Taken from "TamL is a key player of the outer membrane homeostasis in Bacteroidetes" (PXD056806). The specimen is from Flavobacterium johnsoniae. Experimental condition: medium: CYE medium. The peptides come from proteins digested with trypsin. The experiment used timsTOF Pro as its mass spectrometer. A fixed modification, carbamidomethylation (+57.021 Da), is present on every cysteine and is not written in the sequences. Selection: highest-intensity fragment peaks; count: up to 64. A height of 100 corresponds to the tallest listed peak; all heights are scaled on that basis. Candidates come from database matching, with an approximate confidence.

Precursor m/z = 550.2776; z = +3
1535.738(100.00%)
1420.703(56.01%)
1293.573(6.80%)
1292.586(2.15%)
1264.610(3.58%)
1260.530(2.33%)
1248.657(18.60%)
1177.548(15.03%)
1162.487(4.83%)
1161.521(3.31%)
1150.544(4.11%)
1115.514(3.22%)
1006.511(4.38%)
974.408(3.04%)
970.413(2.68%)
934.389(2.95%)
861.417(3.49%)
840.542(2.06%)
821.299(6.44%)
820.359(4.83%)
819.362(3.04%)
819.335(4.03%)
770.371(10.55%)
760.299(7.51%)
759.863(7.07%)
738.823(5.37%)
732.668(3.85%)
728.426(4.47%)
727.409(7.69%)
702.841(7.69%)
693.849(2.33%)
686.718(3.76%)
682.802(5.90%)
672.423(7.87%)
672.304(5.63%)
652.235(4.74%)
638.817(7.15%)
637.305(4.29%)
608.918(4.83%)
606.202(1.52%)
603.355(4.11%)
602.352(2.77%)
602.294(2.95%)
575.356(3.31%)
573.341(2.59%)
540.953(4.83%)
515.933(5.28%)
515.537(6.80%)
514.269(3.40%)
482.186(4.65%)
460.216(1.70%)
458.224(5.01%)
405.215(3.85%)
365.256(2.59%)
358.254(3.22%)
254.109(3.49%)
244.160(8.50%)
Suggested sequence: IDGN[+0.9840]DRDFLGTSLPK
Chance of being right: 0.80
Could also be: other 0.20
Labelled peaks:
1535.738(100.00%) (y14+)
1420.703(56.01%) (y13+)
1293.573(6.80%) (unassigned)
1292.586(2.15%) (b12+)
1264.610(3.58%) (unassigned)
1260.530(2.33%) (unassigned)
1248.657(18.60%) (y11+)
1177.548(15.03%) (unassigned)
1162.487(4.83%) (unassigned)
1161.521(3.31%) (unassigned)
1150.544(4.11%) (unassigned)
1115.514(3.22%) (unassigned)
1006.511(4.38%) (unassigned)
974.408(3.04%) (unassigned)
970.413(2.68%) (unassigned)
934.389(2.95%) (b8+)
861.417(3.49%) (unassigned)
840.542(2.06%) (unassigned)
821.299(6.44%) (unassigned)
820.359(4.83%) (unassigned)
819.362(3.04%) (unassigned)
819.335(4.03%) (unassigned)
770.371(10.55%) (unassigned)
760.299(7.51%) (unassigned)
759.863(7.07%) (y14-NH3++)
738.823(5.37%) (unassigned)
732.668(3.85%) (unassigned)
728.426(4.47%) (unassigned)
727.409(7.69%) (unassigned)
702.841(7.69%) (unassigned)
693.849(2.33%) (unassigned)
686.718(3.76%) (unassigned)
682.802(5.90%) (unassigned)
672.423(7.87%) (unassigned)
672.304(5.63%) (b6+)
652.235(4.74%) (unassigned)
638.817(7.15%) (unassigned)
637.305(4.29%) (unassigned)
608.918(4.83%) (unassigned)
606.202(1.52%) (unassigned)
603.355(4.11%) (unassigned)
602.352(2.77%) (y6+)
602.294(2.95%) (unassigned)
575.356(3.31%) (unassigned)
573.341(2.59%) (unassigned)
540.953(4.83%) (unassigned)
515.933(5.28%) (unassigned)
515.537(6.80%) (unassigned)
514.269(3.40%) (unassigned)
482.186(4.65%) (unassigned)
460.216(1.70%) (unassigned)
458.224(5.01%) (unassigned)
405.215(3.85%) (unassigned)
365.256(2.59%) (unassigned)
358.254(3.22%) (unassigned)
254.109(3.49%) (unassigned)
244.160(8.50%) (unassigned)